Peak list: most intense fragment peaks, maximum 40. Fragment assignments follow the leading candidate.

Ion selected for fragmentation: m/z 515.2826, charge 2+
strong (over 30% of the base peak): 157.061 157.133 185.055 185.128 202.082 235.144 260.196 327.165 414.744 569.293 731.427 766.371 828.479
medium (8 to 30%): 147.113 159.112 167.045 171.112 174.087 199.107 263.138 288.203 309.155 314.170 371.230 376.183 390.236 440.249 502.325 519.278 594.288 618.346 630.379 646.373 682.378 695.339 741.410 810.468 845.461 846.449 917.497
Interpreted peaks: 147.113 is y1; 171.112 is internal PT-CO; 174.087 is a2; 185.055 is b2-NH3; 199.107 is internal PT; 202.082 is b2; 260.196 is y2; 309.155 is internal PTQ-H2O; 327.165 is internal PTQ; 371.230 is y3-H2O; 414.744 is y7++; 440.249 is internal PTQI; 502.325 is y4; 569.293 is internal PTQIE; 630.379 is y5; 682.378 is internal PTQIEI; 731.427 is y6; 810.468 is y7-H2O; 828.479 is y7
Sequence: SNPTQIEIK (prob. 99%)
Mods: none
Molecular formula: C44H76N12O16
Intensity explained: 59%
Source protein: Sulfonate ABC transporter ATP-binding protein (B9G79_05565, A0A1Z3N6H6)
Neutral mass: 1028.551 Da
Order not fixed by the main ion series: S1-N2, I6-E7

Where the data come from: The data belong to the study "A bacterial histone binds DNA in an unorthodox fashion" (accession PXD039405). Sample details: organism: Bdellovibrio bacteriovorus; material: cells; extract: whole cell extract; method: Q Exactive, HCD, 120 min gradient. Enzyme used for proteolysis: trypsin. Ion dissociation was performed by HCD.